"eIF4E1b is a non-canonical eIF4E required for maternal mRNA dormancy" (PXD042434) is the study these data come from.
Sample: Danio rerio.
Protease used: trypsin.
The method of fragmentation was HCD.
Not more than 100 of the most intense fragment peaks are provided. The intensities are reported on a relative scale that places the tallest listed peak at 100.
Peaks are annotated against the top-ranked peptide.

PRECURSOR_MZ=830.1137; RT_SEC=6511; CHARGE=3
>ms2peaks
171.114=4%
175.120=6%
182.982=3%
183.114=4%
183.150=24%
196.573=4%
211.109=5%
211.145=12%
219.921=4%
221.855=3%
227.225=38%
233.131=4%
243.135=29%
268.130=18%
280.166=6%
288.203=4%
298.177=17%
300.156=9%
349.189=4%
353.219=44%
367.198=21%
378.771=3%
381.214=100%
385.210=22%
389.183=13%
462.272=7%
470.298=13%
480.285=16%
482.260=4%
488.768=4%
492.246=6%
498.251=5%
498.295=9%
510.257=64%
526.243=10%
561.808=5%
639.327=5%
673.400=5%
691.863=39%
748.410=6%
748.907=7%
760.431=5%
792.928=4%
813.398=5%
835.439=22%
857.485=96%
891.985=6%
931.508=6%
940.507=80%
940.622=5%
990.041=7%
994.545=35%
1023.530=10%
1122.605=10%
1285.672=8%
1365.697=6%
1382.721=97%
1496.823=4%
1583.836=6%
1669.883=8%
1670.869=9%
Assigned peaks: 175.120 is y1, 288.203 is y2, 673.400 is y6, 760.431 is y7, 857.485 is y8, 994.545 is y9, 1122.605 is y10, 561.808 is y10²⁺, 1285.672 is y11, 1382.721 is y12, 691.863 is y12²⁺, 748.410 is y13²⁺, 1669.883 is y15, 835.439 is y15²⁺, 891.985 is y16²⁺, 940.507 is y17²⁺, 990.041 is y18²⁺, 211.109 is b2, 268.130 is b3, 381.214 is b4, 510.257 is b5, 488.768 is y9-H2O²⁺, 1365.697 is y12-NH3, 931.508 is y17-H2O²⁺, 492.246 is b5-H2O, 183.114 is a2, 353.219 is a4, 482.260 is a5, 171.114 is int(GL), 183.150 is int(PI-CO), 211.145 is int(PI), 243.135 is int(LE), 280.166 is int(PIS-H2O), 298.177 is int(PIS), 300.156 is int(GLE), 385.210 is int(PISS), 389.183 is int(PYQ), 498.295 is int(PISSL), 526.243 is int(PYQH), 748.907 is y13²⁺ iso1
Proposed peptide: IN[Ammonia-loss]GLEVPISSLPYQHPSGSIQIR
Match confidence: 70%
Other contenders: n/a